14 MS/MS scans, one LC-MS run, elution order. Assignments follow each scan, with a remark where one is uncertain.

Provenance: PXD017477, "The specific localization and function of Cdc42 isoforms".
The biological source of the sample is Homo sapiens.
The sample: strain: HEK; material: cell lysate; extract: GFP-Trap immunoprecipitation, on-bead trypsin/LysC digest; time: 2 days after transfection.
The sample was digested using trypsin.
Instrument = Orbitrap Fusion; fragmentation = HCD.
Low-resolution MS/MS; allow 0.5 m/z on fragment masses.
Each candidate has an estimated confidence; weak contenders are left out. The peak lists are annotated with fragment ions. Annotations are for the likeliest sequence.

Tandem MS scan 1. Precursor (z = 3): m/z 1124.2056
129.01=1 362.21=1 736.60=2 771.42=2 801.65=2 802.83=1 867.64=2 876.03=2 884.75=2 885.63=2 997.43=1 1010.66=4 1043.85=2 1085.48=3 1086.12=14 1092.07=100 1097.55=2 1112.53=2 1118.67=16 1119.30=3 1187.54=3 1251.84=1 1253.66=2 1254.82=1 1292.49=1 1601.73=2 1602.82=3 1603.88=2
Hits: no reliable match

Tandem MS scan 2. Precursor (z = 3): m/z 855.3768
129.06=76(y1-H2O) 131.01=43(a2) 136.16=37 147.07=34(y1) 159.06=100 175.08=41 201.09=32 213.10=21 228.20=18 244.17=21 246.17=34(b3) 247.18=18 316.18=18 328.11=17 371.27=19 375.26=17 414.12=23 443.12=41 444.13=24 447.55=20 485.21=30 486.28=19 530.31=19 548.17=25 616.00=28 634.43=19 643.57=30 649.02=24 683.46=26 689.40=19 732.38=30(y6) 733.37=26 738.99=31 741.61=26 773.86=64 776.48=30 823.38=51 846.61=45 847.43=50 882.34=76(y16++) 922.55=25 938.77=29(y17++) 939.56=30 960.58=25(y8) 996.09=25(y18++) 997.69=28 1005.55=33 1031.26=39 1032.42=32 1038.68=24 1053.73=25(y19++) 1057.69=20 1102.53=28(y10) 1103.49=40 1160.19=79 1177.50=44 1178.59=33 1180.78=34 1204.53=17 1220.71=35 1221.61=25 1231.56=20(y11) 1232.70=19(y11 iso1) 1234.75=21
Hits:
1) SASPDDDLGSSNWEAADLGNEERK as its M+1 isotope (35%)
2) SASPDDDLGSSNWEAADLGN(+0.98)EERK (30%)
3) SASPDDDLGSSN(+0.98)WEAADLGNEERK (15%)
4) another sequence or form (20%)

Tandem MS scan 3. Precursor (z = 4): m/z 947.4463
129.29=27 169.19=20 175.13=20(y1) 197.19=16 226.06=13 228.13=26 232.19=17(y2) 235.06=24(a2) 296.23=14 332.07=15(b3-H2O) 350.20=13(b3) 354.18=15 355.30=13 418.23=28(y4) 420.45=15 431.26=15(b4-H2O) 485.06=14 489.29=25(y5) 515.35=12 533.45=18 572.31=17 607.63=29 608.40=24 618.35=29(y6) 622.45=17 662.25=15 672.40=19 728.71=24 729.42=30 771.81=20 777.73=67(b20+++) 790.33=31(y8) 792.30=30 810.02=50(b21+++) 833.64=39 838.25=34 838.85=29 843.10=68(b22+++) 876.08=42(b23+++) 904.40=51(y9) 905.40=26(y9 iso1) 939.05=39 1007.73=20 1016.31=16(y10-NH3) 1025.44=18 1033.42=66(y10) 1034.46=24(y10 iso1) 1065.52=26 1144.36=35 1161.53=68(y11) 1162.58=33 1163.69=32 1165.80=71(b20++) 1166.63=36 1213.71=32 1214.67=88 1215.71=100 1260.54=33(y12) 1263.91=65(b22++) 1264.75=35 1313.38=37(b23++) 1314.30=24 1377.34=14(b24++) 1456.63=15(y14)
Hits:
1) DFSVQIKFPDREENAVHSTEPVVQENGDEAGEGR as its M+1 isotope (65%)
2) DFSVQIKFPDR(+0.98)EENAVHSTEPVVQENGDEAGEGR (10%)
3) DFSVQIKFPDREEN(+0.98)AVHSTEPVVQENGDEAGEGR (10%)
4) another sequence or form (15%)

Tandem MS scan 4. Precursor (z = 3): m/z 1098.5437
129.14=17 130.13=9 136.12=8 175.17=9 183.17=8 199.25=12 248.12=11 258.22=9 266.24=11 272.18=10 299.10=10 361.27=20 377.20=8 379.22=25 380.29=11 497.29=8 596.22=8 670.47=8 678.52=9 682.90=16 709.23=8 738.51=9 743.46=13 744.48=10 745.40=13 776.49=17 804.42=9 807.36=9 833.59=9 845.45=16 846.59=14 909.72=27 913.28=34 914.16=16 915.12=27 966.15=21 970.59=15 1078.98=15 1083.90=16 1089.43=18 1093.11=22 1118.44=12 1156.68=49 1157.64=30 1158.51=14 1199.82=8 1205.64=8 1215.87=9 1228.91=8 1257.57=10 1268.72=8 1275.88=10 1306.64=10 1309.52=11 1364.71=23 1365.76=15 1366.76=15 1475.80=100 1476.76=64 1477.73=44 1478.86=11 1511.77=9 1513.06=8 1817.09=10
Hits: no confident match

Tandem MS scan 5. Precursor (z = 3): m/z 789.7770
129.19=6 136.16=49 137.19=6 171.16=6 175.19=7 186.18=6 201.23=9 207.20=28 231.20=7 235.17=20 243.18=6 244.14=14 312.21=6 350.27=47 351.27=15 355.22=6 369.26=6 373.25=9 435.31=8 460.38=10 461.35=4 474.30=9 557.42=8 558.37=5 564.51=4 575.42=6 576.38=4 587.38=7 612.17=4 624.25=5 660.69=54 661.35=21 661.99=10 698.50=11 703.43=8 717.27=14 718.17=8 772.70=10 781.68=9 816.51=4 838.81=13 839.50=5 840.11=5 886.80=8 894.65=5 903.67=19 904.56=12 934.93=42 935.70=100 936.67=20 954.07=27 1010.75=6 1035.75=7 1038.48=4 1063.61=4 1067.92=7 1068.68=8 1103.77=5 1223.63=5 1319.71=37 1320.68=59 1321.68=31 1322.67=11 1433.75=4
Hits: no reliable match

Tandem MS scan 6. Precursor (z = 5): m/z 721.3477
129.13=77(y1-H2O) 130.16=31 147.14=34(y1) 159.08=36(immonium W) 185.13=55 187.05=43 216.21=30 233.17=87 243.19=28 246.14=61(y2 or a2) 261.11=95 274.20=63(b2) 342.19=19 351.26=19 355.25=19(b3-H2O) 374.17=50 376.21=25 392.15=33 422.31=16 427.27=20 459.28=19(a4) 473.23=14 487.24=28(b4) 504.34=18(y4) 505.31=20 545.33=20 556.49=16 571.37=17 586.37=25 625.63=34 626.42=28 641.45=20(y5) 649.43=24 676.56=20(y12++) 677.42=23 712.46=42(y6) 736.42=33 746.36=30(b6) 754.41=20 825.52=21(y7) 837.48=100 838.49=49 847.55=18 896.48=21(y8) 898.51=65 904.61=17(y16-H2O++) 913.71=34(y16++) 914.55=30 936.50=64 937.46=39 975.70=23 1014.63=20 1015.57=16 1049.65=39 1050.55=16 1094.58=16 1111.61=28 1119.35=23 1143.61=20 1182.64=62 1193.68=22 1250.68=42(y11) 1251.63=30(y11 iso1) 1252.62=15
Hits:
1) SWVNQMESQTGEASKLPYDVTPEQALAHEEVK as its M+1 isotope (85%)
2) another sequence or form (15%)

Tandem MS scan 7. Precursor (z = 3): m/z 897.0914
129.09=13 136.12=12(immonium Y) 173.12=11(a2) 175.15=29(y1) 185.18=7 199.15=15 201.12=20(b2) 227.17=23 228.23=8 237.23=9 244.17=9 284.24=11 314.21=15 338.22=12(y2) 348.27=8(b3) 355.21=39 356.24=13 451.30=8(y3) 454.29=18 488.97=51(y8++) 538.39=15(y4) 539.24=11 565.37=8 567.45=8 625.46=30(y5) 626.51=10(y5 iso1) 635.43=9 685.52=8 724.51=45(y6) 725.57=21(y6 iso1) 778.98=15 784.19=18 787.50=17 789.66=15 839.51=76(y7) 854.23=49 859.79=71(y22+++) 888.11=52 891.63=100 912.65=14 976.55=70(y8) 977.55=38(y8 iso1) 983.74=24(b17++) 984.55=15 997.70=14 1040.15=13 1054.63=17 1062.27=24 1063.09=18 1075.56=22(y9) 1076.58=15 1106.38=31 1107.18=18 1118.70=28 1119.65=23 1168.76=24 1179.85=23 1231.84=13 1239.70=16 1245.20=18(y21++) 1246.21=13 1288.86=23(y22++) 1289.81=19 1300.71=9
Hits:
1) ISM[+15.9949]FCHVEPE[-18.0106]QVICVHDVSSIYR (15%)
2) ISM[+15.9949]FCHVE[-18.0106]PEQVICVHDVSSIYR (15%)
3) another sequence or form (70%)

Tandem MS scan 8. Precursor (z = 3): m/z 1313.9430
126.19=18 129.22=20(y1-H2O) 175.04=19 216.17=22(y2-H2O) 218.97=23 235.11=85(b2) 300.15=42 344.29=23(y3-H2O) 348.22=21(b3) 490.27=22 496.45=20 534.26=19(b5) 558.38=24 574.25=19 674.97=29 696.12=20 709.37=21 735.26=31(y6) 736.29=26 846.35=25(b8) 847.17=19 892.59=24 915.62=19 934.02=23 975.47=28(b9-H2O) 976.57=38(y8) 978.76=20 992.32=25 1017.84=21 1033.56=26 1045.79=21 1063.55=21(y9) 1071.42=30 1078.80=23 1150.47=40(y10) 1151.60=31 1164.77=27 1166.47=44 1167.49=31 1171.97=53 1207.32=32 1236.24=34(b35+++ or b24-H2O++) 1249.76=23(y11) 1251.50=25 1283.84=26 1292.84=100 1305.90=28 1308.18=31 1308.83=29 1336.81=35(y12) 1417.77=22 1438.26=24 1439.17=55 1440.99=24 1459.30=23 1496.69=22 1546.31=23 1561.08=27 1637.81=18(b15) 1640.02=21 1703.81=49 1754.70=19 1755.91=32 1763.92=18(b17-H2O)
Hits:
1) SM(+15.99)IGEPTNFVHTAHVGSGDLFSGMNSVSSIQNQMQSK as its M+1 isotope (65%)
2) SM(+15.99)IGEPTNFVHTAHVGSGDLFSGMN(+0.98)SVSSIQNQMQSK (20%)
3) another sequence or form (15%)

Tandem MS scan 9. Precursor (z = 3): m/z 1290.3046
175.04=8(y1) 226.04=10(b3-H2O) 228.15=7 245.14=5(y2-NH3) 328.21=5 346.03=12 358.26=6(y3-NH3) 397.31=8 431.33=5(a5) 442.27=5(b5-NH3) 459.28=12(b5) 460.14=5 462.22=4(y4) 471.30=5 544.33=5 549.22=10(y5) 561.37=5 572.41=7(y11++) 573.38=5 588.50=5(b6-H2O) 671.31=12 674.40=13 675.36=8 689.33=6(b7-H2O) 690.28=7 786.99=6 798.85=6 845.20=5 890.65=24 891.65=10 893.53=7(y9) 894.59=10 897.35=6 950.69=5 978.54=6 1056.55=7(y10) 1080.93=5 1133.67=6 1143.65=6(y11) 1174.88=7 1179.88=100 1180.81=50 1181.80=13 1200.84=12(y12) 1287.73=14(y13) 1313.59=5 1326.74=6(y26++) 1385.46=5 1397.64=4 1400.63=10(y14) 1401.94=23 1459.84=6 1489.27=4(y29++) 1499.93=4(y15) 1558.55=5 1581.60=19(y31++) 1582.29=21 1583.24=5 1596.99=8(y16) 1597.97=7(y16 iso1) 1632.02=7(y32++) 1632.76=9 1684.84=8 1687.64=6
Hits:
1) GSVQSFTPSPVEYHSPGLISNSPVLSGSYSSGISSLSR as its M+1 isotope (60%)
2) GSVQSFTPSPVEYHSPGLISN(+0.98)SPVLSGSYSSGISSLSR (15%)
3) another sequence or form (25%)

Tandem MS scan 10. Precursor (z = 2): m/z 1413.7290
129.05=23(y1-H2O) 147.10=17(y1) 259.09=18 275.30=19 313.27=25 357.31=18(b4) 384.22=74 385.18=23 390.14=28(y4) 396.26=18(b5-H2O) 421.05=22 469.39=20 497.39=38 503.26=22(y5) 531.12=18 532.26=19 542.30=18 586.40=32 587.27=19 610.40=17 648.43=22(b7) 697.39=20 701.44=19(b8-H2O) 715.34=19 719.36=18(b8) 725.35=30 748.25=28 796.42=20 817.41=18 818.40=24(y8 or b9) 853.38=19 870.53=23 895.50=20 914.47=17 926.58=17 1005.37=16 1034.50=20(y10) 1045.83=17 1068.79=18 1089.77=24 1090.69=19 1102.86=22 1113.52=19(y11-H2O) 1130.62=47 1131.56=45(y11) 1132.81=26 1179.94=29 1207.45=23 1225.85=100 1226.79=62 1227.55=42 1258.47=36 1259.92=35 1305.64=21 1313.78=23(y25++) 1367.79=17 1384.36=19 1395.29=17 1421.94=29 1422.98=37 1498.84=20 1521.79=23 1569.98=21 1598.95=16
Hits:
1) SLGVGYAAVDNPIFYKPN(+0.98)TAMLLGDAK (30%)
2) SLGVGYAAVDNPIFYKPNTAMLLGDAK as its M+1 isotope (15%)
3) another sequence or form (55%)

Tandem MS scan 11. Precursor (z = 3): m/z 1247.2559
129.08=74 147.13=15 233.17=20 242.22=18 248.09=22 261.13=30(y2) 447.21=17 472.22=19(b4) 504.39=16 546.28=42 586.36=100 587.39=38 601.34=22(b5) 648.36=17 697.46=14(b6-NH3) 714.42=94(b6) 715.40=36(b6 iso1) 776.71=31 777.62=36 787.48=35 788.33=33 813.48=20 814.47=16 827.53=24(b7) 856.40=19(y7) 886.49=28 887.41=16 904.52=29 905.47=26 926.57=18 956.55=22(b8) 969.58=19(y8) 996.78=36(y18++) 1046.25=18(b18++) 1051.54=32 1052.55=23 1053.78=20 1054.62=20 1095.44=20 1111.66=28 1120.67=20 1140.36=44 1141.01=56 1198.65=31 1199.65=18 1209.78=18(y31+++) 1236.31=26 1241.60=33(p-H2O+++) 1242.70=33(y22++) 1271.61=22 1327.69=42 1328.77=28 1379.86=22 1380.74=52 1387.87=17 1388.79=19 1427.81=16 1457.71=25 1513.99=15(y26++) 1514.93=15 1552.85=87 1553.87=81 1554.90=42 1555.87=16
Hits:
1) LTKEEILENWNMFVGSQATN(+0.98)YGEDLTKNHDEL (25%)
2) LTKEEILENWNMFVGSQ(+0.98)ATNYGEDLTKNHDEL (25%)
3) LTKEEILENWN(+0.98)MFVGSQATNYGEDLTKNHDEL (10%)
4) LTKEEILENWNMFVGSQATNYGEDLTKNHDEL as its M+1 isotope (5%)
5) another sequence or form (35%)

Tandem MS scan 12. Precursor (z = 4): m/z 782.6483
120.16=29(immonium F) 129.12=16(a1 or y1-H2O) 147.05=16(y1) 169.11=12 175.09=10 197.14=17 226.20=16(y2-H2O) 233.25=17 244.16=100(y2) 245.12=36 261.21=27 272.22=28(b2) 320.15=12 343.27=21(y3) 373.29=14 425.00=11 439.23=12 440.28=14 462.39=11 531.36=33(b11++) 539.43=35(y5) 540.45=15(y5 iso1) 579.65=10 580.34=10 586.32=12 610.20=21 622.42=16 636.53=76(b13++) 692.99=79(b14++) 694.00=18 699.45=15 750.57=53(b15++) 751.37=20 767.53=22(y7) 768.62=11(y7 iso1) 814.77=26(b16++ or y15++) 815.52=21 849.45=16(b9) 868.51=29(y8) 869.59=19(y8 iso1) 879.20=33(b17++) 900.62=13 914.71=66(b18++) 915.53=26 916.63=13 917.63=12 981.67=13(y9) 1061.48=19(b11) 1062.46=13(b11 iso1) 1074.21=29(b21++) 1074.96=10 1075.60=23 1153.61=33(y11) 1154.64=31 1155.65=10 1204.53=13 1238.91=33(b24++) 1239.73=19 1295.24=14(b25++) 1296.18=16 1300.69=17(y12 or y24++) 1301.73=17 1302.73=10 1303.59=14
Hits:
1) RN(+0.98)GAAGPHSPDPLLDEQAFGDLTDLPVVPK (90%)

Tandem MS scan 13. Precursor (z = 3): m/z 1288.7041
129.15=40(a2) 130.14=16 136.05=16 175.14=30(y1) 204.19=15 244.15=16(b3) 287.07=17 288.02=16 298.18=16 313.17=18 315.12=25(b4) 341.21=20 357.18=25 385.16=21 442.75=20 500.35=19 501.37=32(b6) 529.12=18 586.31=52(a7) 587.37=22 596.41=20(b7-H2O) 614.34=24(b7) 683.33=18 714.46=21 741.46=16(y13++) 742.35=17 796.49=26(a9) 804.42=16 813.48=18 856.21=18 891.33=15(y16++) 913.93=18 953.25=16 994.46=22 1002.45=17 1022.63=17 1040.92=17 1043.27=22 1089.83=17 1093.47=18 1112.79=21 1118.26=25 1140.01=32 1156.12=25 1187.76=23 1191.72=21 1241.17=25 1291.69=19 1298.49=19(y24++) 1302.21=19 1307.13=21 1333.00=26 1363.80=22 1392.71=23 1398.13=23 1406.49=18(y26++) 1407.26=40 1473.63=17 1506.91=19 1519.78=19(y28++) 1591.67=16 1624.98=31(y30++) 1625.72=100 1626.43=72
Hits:
1) VGSAADIPINISETDLSLLTATVVPPSGREEPCLLKR as its M+2 isotope (90%)

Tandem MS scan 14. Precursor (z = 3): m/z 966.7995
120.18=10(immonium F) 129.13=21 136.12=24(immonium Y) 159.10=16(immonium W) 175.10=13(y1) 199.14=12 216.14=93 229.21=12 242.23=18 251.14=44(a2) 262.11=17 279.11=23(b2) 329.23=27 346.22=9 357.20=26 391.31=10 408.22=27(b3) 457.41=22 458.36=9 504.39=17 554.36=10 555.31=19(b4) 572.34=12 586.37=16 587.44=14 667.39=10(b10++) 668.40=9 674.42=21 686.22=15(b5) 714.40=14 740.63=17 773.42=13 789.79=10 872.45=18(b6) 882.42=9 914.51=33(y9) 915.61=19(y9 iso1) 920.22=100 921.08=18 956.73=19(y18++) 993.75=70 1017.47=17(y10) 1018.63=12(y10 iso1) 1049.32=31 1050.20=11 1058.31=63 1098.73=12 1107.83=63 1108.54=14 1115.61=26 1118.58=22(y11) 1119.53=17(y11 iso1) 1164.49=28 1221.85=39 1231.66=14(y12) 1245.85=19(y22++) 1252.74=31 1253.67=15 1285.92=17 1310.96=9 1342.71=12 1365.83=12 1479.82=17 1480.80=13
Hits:
1) DYEFMWNPHLGYILTCPSNLGTGLR as its M+1 isotope (90%)